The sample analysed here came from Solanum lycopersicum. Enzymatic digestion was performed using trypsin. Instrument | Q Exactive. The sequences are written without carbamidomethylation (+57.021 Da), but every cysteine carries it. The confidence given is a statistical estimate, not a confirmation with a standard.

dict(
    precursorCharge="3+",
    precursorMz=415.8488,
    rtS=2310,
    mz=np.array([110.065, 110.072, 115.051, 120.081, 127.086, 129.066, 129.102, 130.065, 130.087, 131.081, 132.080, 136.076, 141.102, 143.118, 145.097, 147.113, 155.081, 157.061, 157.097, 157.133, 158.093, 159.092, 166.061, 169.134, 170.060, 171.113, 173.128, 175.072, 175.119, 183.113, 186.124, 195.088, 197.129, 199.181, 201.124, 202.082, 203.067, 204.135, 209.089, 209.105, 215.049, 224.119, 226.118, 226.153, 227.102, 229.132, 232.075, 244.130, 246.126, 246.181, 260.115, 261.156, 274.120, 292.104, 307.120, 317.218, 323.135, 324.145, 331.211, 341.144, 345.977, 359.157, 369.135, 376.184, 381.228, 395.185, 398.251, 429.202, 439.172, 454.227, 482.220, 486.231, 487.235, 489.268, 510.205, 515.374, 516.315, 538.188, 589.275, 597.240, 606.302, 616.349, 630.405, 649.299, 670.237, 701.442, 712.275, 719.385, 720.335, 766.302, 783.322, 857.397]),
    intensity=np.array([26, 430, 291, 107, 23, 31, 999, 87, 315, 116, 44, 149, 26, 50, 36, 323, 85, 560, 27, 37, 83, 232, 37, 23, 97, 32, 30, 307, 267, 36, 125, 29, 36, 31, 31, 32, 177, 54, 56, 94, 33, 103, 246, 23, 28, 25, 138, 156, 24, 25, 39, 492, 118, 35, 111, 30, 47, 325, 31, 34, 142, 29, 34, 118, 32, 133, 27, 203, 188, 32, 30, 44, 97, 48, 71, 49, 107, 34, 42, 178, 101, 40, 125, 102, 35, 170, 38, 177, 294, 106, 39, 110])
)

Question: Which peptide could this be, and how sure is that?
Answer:
  SDWHACLDNK	confident, 99%

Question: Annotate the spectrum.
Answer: y1 at 147.113, y2 at 261.156, y2++ at 131.081, y3 at 376.184, y4 at 489.268, y5 at 649.299, y6 at 720.335, y7 at 857.397, y7++ at 429.202, b2 at 203.067, b5 at 597.240, y1-H2O at 129.102, y1-NH3 at 130.087, y2-NH3 at 244.130, y3-NH3 at 359.157, a2 at 175.072, internal-HAC at 369.135, internal-WHA at 395.185, internal-DWH at 439.172, internal-HACL at 482.220, imm(H) at 110.072, imm(W) at 159.092

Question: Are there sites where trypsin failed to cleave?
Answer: Zero missed sites.

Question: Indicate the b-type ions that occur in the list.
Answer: b2 and b5.

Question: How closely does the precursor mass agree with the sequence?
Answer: The mass error is +0.1 ppm, as the calculated m/z is 415.8488.